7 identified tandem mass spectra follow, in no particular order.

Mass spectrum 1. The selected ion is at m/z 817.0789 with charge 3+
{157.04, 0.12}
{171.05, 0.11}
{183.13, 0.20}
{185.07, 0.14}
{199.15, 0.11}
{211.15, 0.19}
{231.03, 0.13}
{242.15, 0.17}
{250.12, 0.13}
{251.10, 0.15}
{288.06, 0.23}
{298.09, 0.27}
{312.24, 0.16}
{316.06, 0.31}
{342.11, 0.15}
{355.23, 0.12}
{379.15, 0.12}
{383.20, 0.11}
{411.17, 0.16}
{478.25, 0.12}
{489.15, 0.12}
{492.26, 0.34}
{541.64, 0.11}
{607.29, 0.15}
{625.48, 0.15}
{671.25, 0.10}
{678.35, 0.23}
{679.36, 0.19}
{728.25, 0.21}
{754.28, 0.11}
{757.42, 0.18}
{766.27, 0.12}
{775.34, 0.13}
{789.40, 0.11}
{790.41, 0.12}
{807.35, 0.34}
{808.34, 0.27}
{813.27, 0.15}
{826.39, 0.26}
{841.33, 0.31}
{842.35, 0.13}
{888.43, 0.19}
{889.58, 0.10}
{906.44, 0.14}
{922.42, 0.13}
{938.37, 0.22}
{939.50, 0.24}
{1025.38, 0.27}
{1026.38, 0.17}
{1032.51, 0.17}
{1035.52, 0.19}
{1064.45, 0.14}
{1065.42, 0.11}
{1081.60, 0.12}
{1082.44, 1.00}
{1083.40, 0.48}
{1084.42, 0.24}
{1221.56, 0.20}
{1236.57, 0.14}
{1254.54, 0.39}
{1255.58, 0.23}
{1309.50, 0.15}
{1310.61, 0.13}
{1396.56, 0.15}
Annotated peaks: 242.15 -> y2 +SK(+8), 355.23 -> y3 +I, 492.26 -> y4 +H, 607.29 -> y5 +D, 678.35 -> y6 +A, 807.35 -> y7 +E, 938.37 -> y8 +M, 1025.38 -> y9 +S, 1082.44 -> y10 +G, 1309.50 -> y13 +GGI, 1396.56 -> y14 +S, 316.06 -> b2 +EW, 775.34 -> b6, 906.44 -> b7 +M, 1254.54 -> b11, 922.42 -> b17^2, 1064.45 -> y10-H2O, 298.09 -> b2-H2O, 411.17 -> b3-H2O, 757.42 -> b6-H2O, 888.43 -> b7-H2O, 1035.52 -> b8-H2O, 1236.57 -> b11-H2O, 288.06 -> a2, 889.58 -> b7-H2O iso1, 1026.38 -> y9 iso1, 1083.40 -> y10 iso1, 1255.58 -> b11 iso1, 1310.61 -> y13 iso1
Potential peptides: {"EWIK(+8)PIMFSGGIGSMEADHISK(+8)": "99%"}

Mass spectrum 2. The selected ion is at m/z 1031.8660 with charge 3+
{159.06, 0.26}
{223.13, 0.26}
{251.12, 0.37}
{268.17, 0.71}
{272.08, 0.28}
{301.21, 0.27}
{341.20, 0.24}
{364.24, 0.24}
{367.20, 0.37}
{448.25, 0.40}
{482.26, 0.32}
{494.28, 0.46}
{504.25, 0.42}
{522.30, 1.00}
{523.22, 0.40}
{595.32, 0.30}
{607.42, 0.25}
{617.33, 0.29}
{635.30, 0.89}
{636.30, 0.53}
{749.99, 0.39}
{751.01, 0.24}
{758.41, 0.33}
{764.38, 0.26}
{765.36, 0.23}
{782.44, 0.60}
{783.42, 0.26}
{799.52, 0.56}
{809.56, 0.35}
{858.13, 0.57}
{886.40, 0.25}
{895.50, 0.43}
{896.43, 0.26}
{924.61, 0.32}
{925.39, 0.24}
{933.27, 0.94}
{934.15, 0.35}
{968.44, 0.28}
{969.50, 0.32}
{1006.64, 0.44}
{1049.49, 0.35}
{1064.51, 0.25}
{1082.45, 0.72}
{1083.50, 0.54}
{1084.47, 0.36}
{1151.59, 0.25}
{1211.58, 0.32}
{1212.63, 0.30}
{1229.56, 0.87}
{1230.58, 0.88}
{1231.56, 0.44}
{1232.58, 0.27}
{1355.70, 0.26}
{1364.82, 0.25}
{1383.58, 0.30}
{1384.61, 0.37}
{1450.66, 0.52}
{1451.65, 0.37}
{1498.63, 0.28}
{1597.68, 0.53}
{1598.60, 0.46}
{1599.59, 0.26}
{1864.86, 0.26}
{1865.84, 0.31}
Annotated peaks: 268.17 -> y2 +IK(+8), 367.20 -> y3 +V, 482.26 -> y4 +D, 595.32 -> y5 +L, 758.41 -> y6 +Y, 895.50 -> y7 +H, 448.25 -> y7^2, 1151.59 -> y9 +QQ, 1450.66 -> y12 +GNQ, 1597.68 -> y13 +F, 799.52 -> y13^2, 1864.86 -> y16 +PGI, 933.27 -> y16^2, 1006.64 -> y17^2 +F, 1230.58 -> y20^2 +FWN, 858.13 -> y21^3 +I, 272.08 -> b3 +EAA, 522.30 -> b5 +LH, 635.30 -> b6 +I, 782.44 -> b7 +F, 968.44 -> b8 +W, 1082.45 -> b9 +N, 1229.56 -> b10 +F, 1383.58 -> b12 +PG, 251.12 -> y2-NH3, 504.25 -> b5-H2O, 617.33 -> b6-H2O, 764.38 -> b7-H2O, 1064.51 -> b9-H2O, 1211.58 -> b10-H2O, 159.06 -> Imm-W, 523.22 -> b5 iso1, 783.42 -> b7 iso1, 896.43 -> y7 iso1, 1083.50 -> b9 iso1, 1212.63 -> b10-H2O iso1, 1451.65 -> y12 iso1, 1598.60 -> y13 iso1, 1865.84 -> y16 iso1
Potential peptides: {"EAALHIFWNFPGIFGNQQQHYLDVIK(+8)": "99%"}

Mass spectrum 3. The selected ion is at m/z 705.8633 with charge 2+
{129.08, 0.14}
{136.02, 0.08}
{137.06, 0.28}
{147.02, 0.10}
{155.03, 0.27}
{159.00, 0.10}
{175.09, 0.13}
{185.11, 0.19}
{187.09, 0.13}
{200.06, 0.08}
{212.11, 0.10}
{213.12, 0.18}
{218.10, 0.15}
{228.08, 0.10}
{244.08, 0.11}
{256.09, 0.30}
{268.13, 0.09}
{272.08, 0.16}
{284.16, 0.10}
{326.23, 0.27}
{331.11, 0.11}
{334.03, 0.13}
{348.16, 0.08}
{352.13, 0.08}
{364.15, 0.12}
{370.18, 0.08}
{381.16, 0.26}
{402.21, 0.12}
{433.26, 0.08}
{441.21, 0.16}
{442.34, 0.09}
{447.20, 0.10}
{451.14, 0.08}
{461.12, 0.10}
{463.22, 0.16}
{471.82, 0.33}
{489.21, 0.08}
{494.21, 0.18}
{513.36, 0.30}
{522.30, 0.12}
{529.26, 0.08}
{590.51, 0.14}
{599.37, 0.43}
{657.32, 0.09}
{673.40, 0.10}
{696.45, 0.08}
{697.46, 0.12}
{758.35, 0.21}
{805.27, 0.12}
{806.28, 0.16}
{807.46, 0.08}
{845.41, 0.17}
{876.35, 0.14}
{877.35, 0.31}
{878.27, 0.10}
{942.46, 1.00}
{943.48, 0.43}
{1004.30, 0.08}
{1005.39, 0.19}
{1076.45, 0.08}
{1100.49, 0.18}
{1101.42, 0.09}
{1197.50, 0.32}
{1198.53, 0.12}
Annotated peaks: 185.11 -> y1 +R(+10), 272.08 -> y2 +S, 529.26 -> y5 +SLG, 657.32 -> y6 +Q, 758.35 -> y7 +T, 845.41 -> y8 +S, 942.46 -> y9 +P, 471.82 -> y9^2, 522.30 -> y10^2 +T, 1100.49 -> y11 +G, 1197.50 -> y12 +P, 599.37 -> y12^2, 451.14 -> b6-H2O, 441.21 -> a6, 943.48 -> y9 iso1, 1101.42 -> y11 iso1, 1198.53 -> y12 iso1
Potential peptides: {"GGVPGTPSTQSLGSR(+10)": "99%"}

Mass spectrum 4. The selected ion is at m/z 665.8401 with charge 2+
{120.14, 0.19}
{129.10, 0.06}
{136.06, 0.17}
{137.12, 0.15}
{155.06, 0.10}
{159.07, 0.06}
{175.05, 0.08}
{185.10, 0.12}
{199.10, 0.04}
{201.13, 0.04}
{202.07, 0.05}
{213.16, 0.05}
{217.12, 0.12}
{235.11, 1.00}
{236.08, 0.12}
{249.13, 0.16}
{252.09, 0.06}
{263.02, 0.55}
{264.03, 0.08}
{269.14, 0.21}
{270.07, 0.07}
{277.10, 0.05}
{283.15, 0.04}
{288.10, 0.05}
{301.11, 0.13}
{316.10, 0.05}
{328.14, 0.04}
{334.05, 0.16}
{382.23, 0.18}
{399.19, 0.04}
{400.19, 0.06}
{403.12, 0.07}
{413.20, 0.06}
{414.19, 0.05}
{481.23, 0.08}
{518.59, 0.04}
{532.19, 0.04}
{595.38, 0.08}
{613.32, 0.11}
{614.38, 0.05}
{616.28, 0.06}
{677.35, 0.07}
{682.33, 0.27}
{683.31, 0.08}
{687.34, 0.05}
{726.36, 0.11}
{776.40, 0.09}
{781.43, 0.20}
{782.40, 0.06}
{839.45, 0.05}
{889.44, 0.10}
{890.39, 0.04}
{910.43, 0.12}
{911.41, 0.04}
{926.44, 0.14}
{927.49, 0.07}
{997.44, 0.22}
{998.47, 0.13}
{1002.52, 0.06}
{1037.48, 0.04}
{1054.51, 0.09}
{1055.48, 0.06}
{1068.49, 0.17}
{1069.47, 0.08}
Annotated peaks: 155.06 -> y1 +K(+8), 269.14 -> y2 +N, 382.23 -> y3 +L, 481.23 -> y4 +V, 595.38 -> y5 +N, 682.33 -> y6 +S, 781.43 -> y7 +V, 910.43 -> y8 +E, 997.44 -> y9 +S, 1068.49 -> y10 +A, 263.02 -> b2 +DF, 334.05 -> b3 +A, 252.09 -> y2-NH3, 316.10 -> b3-H2O, 403.12 -> b4-H2O, 532.19 -> b5-H2O, 235.11 -> a2, 120.14 -> Imm-F, 683.31 -> y6 iso1, 782.40 -> y7 iso1, 911.41 -> y8 iso1, 998.47 -> y9 iso1, 1069.47 -> y10 iso1
Potential peptides: {"DFASEVSNVLNK(+8)": "99%"}

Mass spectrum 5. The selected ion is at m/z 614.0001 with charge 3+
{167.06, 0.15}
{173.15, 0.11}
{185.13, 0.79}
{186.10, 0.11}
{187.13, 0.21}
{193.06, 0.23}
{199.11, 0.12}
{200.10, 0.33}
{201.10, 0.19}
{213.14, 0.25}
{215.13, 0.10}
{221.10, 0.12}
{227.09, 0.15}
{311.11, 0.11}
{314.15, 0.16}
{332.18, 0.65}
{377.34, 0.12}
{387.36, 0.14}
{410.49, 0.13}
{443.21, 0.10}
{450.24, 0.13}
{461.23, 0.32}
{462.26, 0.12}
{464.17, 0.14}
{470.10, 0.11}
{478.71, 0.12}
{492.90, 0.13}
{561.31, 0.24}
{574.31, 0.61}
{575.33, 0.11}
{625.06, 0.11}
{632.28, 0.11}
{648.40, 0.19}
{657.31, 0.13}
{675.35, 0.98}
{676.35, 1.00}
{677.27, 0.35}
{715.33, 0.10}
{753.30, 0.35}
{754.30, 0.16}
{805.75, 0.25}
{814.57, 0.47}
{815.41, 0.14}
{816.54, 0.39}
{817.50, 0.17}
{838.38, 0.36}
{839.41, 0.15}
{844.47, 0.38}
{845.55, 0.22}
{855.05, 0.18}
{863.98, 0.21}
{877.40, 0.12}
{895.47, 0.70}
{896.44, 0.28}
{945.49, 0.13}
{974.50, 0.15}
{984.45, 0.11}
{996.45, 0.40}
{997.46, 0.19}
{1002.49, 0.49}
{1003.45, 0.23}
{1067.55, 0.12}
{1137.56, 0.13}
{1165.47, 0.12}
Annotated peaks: 185.13 -> y1 +R(+10), 332.18 -> y2 +F, 461.23 -> y3 +E, 574.31 -> y4 +L, 675.35 -> y5 +T, 838.38 -> y6 +Y, 895.47 -> y7 +G, 996.45 -> y8 +T, 1067.55 -> y9 +A, 814.57 -> y14^2, 863.98 -> y15^2 +V, 213.14 -> b2 +LV, 450.24 -> b4 +AR(+10), 676.35 -> b6 +PE, 387.36 -> b7^2 +P, 844.47 -> b8 +A, 945.49 -> b9 +T, 1002.49 -> b10 +G, 1165.47 -> b11 +Y, 314.15 -> y2-H2O, 443.21 -> y3-H2O, 657.31 -> y5-H2O, 877.40 -> y7-H2O, 855.05 -> y15-H2O^2, 492.90 -> b10-H2O^2, 625.06 -> b12-H2O^2, 648.40 -> a6, 167.06 -> y1-H2O or y2^2, 462.26 -> y3 iso1, 575.33 -> y4 iso1, 677.27 -> b6 iso1, 839.41 -> y6 iso1, 845.55 -> b8 iso1, 896.44 -> y7 iso1, 997.46 -> y8 iso1, 1003.45 -> b10 iso1
Potential peptides: {"LVAR(+10)PEPATGYTLEFR(+10)": "99%"}

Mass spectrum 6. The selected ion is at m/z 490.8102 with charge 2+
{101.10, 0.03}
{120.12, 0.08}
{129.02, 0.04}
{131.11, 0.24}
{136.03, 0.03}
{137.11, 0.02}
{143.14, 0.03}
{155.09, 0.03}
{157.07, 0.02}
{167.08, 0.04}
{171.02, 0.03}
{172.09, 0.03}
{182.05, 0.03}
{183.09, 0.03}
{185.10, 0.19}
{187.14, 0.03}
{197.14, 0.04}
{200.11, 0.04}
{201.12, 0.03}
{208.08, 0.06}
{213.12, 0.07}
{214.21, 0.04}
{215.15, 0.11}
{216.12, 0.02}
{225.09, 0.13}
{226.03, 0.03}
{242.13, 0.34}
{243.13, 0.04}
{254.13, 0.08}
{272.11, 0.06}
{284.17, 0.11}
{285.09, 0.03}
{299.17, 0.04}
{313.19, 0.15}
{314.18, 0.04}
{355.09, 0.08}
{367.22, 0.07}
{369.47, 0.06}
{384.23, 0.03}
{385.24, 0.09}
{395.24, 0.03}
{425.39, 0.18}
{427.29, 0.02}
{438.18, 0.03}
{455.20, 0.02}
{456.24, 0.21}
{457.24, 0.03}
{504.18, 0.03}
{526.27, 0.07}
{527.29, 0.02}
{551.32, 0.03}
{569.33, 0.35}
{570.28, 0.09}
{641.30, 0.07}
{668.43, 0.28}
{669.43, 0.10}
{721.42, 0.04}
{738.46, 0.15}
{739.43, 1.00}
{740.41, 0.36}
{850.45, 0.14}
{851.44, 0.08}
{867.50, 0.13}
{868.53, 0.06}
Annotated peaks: 185.10 -> y1 +R(+10), 272.11 -> y2 +S, 385.24 -> y3 +L, 456.24 -> y4 +A, 569.33 -> y5 +L, 668.43 -> y6 +V, 739.43 -> y7 +A, 867.50 -> y8 +Q, 242.13 -> b2 +IQ, 313.19 -> b3 +A, 167.08 -> y1-H2O, 254.13 -> y2-H2O, 367.22 -> y3-H2O, 438.18 -> y4-H2O, 551.32 -> y5-H2O, 721.42 -> y7-H2O, 850.45 -> y8-NH3, 425.39 -> y8-H2O^2, 225.09 -> b2-NH3, 395.24 -> b4-NH3, 384.23 -> a4, 457.24 -> y4 iso1, 570.28 -> y5 iso1, 669.43 -> y6 iso1, 740.41 -> y7 iso1, 851.44 -> y8-NH3 iso1, 868.53 -> y8 iso1
Potential peptides: {"IQAVLALSR(+10)": "99%"}

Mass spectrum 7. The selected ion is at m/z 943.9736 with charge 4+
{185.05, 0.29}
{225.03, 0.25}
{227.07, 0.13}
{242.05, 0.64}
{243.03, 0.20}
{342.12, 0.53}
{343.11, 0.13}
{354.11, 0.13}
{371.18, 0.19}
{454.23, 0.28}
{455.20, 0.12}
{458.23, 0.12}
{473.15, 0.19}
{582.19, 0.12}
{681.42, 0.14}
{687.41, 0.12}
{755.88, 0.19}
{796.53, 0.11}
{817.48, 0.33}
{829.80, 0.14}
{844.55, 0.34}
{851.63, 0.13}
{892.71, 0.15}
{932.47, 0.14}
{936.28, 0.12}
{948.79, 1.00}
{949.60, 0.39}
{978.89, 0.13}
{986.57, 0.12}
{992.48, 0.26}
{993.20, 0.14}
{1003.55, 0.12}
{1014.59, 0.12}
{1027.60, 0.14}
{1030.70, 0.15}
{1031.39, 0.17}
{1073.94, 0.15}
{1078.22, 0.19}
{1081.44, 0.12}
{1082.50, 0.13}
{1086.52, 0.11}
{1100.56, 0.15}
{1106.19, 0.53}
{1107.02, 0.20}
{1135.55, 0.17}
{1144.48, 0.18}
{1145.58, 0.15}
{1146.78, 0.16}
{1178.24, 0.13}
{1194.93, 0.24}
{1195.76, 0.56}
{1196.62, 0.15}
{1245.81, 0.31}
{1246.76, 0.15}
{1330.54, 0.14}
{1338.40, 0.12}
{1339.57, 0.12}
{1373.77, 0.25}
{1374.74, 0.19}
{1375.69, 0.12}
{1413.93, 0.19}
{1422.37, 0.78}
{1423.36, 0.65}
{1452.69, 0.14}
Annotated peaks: 185.05 -> y1 +R(+10), 454.23 -> y4 +PGD, 582.19 -> y5 +Q, 681.42 -> y6 +V, 817.48 -> y7 +K(+8), 932.47 -> y8 +D, 687.41 -> y12^2, 755.88 -> y13^2 +H, 1027.60 -> y18^2, 1078.22 -> y19^2 +T, 1146.78 -> y20^2 +H, 1245.81 -> y22^2 +TP, 1338.40 -> y24^2 +GQ, 892.71 -> y24^3, 1422.37 -> y26^2 +PA, 948.79 -> y26^3, 992.48 -> y27^3 +M, 1030.70 -> y28^3 +D, 1106.19 -> y30^3 +PE, 1178.24 -> y32^3 +ES, 242.05 -> b2 +LQ, 371.18 -> b3 +E, 458.23 -> b4 +S, 225.03 -> b2-NH3, 354.11 -> b3-NH3, 1081.44 -> b10-NH3, 1373.77 -> y12 or y25^2
Potential peptides: {"LQESPEDMPAGQTPHTVILFAHNDLVDK(+8)VQPGDR(+10)": "99%"}

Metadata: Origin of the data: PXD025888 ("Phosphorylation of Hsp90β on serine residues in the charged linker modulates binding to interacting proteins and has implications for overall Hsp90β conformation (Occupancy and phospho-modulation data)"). The sample is from Homo sapiens. Mass spectrometer: Orbitrap Fusion. Expect fragment mass errors of up to 0.5 m/z.